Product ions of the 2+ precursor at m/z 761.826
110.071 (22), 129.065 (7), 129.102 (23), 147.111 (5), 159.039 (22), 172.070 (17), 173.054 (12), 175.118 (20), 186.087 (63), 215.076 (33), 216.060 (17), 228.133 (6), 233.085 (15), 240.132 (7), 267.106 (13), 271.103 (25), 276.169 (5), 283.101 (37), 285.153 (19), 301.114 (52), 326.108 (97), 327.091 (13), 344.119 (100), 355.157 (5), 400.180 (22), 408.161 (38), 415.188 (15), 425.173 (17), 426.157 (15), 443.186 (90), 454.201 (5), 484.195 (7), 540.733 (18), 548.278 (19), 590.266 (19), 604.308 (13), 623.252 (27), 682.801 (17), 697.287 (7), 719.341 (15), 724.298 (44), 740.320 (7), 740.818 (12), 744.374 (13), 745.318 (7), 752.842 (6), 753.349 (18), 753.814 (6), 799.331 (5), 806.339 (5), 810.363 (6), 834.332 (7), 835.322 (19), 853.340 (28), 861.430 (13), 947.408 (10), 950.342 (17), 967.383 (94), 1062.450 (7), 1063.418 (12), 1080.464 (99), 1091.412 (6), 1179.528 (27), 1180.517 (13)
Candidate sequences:
  [Carbamyl]-DGQVINETSQHHD, probability 0.99
PTMs: carbamylation on the N-terminus
Bonds covered: 10 of 12
From protein: Vimentin (VIM, P08670)
Peaks accounted for: 110.071 (imm(H)) | 159.039 (b1) | 186.087 (int GQ) | 216.060 (b2) | 228.133 (int QV) | 271.103 (y2) | 285.153 (int GQV) | 326.108 (b3-H2O) | 327.091 (b3-NH3) | 344.119 (b3) | 408.161 (y3) | 425.173 (b4-H2O) | 426.157 (b4-NH3) | 443.186 (b4) | 454.201 (int TSQH) | 484.195 (y8++) | 540.733 (y9++) | 590.266 (y10++) | 623.252 (y5) | 724.298 (y6) | 835.322 (y7-H2O) | 853.340 (y7) | 967.383 (y8) | 1062.450 (y9-H2O) | 1080.464 (y9) | 1179.528 (y10)

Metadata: The sample was prepared from Homo sapiens. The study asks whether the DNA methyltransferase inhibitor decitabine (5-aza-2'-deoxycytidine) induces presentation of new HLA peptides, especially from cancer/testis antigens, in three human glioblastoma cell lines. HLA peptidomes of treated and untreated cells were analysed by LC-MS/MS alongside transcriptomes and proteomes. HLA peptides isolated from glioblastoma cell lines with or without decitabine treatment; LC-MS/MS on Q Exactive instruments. The sample: material: glioblastoma cell line cells. Ions fragmented via HCD.